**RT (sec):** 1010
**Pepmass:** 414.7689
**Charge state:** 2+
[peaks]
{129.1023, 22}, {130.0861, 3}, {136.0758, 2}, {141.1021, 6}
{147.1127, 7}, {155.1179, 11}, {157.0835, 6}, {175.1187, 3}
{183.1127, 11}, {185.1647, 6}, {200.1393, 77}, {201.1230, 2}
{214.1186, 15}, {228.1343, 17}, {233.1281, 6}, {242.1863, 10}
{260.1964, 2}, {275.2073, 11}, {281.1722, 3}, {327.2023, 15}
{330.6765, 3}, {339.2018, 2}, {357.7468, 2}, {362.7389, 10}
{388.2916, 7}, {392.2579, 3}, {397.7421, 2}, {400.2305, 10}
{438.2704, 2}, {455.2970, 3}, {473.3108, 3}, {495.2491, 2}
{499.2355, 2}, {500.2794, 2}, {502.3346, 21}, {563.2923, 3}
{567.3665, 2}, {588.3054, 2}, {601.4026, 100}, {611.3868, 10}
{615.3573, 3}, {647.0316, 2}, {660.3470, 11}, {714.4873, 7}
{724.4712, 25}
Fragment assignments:
- y1-H2O, 129.1023
- y1-NH3, 130.0861
- y1, 147.1127
- a2, 200.1393
- int. VN, 214.1186
- b2, 228.1343
- int. LK, 242.1863
- y2, 275.2073
- b3, 327.2023
- y6^2, 357.7468
- y3, 388.2916
- int. VNLK, 455.2970
- y4, 502.3346
- y5, 601.4026
- y6, 714.4873
Candidate: NIVNLKK [99%]
Chemical formula: C37H69N11O10
Monoisotopic mass: 827.5229 Da
Precursor mass error: +0.4 ppm
Matched intensity: 67%
Cleavages seen: 6 of 6
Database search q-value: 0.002
Source protein: Vacuolar ATP synthase subunit d (SS50377_17202, V6LF31)
Organism: Spironucleus salmonicida
Measured neutral mass: 827.523 Da
Order not shown by the fragments: none

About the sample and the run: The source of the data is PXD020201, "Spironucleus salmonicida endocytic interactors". Origin (species): Spironucleus salmonicida. Recorded for this sample: extract: native anti-HA co-immunoprecipitation eluate. The proteins had been digested by trypsin. The measurements were made on Orbitrap Fusion Lumos.